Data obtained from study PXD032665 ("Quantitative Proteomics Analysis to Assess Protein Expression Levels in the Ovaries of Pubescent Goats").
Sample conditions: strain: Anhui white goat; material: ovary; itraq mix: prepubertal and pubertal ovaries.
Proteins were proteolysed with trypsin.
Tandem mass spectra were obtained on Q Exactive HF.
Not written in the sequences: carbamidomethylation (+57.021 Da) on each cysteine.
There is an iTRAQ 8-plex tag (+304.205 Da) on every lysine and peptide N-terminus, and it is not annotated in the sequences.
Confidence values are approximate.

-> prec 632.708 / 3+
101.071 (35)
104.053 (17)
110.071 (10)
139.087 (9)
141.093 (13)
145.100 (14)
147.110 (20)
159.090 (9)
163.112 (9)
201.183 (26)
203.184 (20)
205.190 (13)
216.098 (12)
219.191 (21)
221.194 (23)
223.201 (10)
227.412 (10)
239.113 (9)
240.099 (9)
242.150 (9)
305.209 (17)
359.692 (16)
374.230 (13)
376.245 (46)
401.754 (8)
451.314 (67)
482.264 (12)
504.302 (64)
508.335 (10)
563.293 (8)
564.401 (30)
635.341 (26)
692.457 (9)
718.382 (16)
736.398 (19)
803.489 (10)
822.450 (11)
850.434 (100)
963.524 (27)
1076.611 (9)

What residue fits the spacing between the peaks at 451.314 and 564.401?
Gap 113.087: leucine or isoleucine (L/I), residue mass 113.084.

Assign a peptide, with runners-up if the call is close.
#1 AQMTNILQQIK [0.99]

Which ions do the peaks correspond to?
b5+ = 850.434, y1+ = 451.314, b2+ = 504.302, b1+ = 376.245, imm. Q = 101.071, y2+ = 564.401, b6+ = 963.524, b3+ = 635.341, b4+ = 736.398, intact tag = 305.209, imm. M = 104.053, b4-H2O+ = 718.382, internal TN = 216.098, y4-NH3+ = 803.489, b7+ = 1076.611, y3+ = 692.457, internal LQ = 242.150

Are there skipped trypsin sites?
No missed cleavages.